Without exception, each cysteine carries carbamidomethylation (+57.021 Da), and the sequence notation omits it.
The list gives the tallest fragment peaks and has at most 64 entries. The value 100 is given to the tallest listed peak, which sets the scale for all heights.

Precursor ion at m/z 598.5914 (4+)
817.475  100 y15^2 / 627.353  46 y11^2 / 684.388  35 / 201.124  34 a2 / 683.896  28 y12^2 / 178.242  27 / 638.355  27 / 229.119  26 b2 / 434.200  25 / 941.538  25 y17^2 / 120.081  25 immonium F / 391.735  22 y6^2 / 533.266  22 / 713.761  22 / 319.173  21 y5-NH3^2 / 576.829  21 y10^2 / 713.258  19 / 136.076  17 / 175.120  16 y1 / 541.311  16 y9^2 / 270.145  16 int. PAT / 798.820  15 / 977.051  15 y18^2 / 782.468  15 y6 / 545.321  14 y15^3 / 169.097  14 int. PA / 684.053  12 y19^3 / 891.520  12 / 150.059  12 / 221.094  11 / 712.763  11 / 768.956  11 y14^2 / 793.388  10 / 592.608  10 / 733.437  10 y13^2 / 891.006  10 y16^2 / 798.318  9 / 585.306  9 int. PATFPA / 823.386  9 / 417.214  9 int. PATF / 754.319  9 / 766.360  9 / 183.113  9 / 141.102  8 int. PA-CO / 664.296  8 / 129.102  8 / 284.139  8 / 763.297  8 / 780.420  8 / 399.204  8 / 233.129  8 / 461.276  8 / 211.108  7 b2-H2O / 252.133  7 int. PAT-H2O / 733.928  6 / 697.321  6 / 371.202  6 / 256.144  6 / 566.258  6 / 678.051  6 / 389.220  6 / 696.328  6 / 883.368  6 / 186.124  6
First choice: EVLPATFPAVLTAAIDKPRPER
ID confidence: very strong
Formula: C109H179N29O31; Calculated monoisotopic mass: 2390.3322 Da; Precursor mass error: +1.8 ppm; Precursor neutral mass: 2390.336 Da; Order not fixed by the main ion series: E1-V2, A14-D16, K17-E21

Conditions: The sample comes from Moorella thermoacetica ATCC 39073. The sample: strain: ATCC 39073. The digestion used trypsin. Peptides were fragmented with HCD and the spectra were recorded on Orbitrap Fusion Lumos.